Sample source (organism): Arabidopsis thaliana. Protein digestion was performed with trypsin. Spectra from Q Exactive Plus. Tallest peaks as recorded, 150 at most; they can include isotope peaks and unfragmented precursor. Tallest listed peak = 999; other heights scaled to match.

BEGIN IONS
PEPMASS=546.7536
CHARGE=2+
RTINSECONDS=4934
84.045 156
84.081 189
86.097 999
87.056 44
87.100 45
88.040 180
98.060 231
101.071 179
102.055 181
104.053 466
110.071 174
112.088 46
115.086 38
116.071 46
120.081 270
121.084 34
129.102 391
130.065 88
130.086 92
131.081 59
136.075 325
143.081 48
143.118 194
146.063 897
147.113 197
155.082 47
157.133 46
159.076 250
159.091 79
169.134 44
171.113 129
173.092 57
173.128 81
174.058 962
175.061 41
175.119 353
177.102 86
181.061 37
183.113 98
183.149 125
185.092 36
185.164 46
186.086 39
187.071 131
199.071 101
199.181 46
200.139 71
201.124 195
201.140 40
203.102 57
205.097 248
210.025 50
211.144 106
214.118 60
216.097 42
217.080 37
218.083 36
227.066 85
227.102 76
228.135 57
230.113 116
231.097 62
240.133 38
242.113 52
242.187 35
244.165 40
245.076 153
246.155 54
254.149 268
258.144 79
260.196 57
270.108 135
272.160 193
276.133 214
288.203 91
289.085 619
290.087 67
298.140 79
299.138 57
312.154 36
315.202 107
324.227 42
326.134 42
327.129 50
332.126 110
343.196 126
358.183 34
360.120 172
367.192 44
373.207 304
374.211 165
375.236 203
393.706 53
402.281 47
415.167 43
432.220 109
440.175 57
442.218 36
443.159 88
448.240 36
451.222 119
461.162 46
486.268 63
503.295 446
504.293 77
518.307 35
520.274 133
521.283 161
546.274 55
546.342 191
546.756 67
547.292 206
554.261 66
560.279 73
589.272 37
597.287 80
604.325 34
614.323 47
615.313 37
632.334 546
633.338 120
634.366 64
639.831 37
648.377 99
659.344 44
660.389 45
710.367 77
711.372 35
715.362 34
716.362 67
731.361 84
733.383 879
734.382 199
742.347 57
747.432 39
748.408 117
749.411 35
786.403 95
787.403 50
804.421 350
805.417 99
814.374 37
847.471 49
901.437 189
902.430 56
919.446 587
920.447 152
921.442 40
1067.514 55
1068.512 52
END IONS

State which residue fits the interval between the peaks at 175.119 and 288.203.
Spacing 113.084 -> leucine or isoleucine (L/I), residue mass 113.084.

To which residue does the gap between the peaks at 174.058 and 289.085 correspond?
The gap comes to 115.027. The residue that fits is aspartate (D), residue mass 115.027.

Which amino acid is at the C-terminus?
R = arginine.

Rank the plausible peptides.
(+42.01)-MDATEQSLR (almost certain)

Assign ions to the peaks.
84.045 [immonium E-H2O]; 86.097 [immonium L/I]; 87.100 [immonium L/I iso1]; 88.040 [immonium D]; 101.071 [immonium Q]; 102.055 [immonium E]; 104.053 [immonium M]; 112.088 [immonium R-NH3]; 146.063 [a1]; 155.082 [int(AT-H2O)]; 159.076 [int(DA-CO)]; 173.092 [int(AT)]; 173.128 [int(SL-CO)]; 174.058 [b1]; 175.061 [b1 iso1]; 175.119 [y1]; 183.113 [int(SL-H2O)]; 187.071 [int(DA)]; 201.124 [int(SL)]; 203.102 [int(TE-CO)]; 216.097 [int(QS)]; 231.097 [int(TE)]; 288.203 [y2]; 289.085 [b2]; 290.087 [b2 iso1]; 332.126 [a3]; 360.120 [b3]; 367.192 [y6^2]; 375.236 [y3]; 393.706 [y7-H2O^2]; 443.159 [b4-H2O]; 451.222 [y8-H2O^2]; 486.268 [y4-NH3]; 503.295 [y4]; 546.756 [p^2]; 614.323 [y5-H2O]; 615.313 [y5-NH3]; 632.334 [y5]; 633.338 [y5 iso1]; 716.362 [y6-NH3]; 733.383 [y6]; 734.382 [y6 iso1]; 786.403 [y7-H2O]; 787.403 [y7-H2O iso1]; 804.421 [y7]; 901.437 [y8-H2O]; 919.446 [y8]; 920.447 [y8 iso1]

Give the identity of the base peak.
That peak, m/z 86.097, is immonium L/I: the immonium ion of leucine or isoleucine.

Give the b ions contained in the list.
b1, b2 and b3.

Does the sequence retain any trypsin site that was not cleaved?
It has none.

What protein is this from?
Glycine--tRNA ligase, mitochondrial 1 (At1g29880, O23627), residues 40 to 48; the same sequence is also encoded elsewhere (other genes: 3).